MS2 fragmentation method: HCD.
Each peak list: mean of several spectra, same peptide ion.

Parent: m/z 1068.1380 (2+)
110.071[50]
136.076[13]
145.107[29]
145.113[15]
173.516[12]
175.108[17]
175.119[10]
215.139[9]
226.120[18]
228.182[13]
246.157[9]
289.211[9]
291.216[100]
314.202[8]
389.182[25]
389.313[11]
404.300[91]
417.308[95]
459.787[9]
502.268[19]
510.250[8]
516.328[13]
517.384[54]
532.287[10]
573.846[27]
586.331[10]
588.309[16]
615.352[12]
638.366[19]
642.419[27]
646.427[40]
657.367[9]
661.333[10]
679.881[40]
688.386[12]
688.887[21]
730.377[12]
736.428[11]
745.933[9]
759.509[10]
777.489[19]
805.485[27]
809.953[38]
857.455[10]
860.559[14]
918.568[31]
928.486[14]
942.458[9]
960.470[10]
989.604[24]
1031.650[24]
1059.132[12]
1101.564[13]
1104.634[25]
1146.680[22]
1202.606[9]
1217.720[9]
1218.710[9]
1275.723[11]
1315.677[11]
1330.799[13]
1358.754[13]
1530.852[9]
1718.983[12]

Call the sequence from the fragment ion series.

Given a precursor m/z of 1068.1380 and a charge of 2+, the neutral mass equals 2134.261 Da.

Reading the y ions from the C-terminus, with water plus a proton (19.018) as the start:
y1 291.216: +272.198 = K(+144.10)
y2 404.300: +113.084 = L/I
y3 517.384: +113.084 = L/I
y4 646.427: +129.043 = E
y5 759.509: +113.082 = L/I
y6 860.559: +101.050 = T
y7 989.604: +129.045 = E
y8 1104.634: +115.030 = D
y9 1217.720: +113.086 = L/I
y10 1330.799: +113.079 = L/I
y ion 1718.983: +388.184 = an open gap
Between the last y ion and the whole peptide (MH+): 416.29 = K(+144.10) with the terminal +144.10

Starting from a proton (1.007), the b series reads from the N-terminus:
b1 417.308: +416.301 = K(+144.10) with the terminal +144.10
b3 642.419: +225.111 = a mass that would fit P + Q
b4 805.485: +163.066 = Y
b5 918.568: +113.083 = L/I
b6 1031.650: +113.082 = L/I
b7 1146.680: +115.030 = D
b8 1275.723: +129.043 = E

These singly charged ions give only part of the sequence: [iTRAQ4plex]-K[iTRAQ4plex]{225.111}YLLDETLELLK[iTRAQ4plex]. I and L are not distinguished.

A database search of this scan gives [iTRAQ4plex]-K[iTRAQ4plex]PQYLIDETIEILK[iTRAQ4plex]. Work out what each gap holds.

PQ accounts for the 225.111 gap (calc. 225.111).
The peptide's calculated mass is 2134.261 Da.

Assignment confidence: 0.99
Fragment ions: 136.076 is immonium Y; 145.107 is whole tag; 215.139 is internal TI; 226.120 is internal PQ; 291.216 is y1; 389.182 is internal PQY; 389.313 is a1; 404.300 is y2; 417.308 is b1; 502.268 is internal PQYL; 517.384 is y3; 573.846 is b7++; 615.352 is internal PQYLI; 638.366 is b8++; 642.419 is b3; 646.427 is y4; 679.881 is b9-H2O++; 688.887 is b9++; 730.377 is internal PQYLID; 736.428 is b10-H2O++; 759.509 is y5; 777.489 is a4; 805.485 is b4; 809.953 is b11++; 860.559 is y6; 918.568 is b5; 989.604 is y7; 1031.650 is b6; 1059.132 is p-H2O++; 1104.634 is y8; 1146.680 is b7; 1217.720 is y9; 1218.710 is y9 isotope; 1275.723 is b8; 1330.799 is y10; 1358.754 is b9-H2O; 1718.983 is y13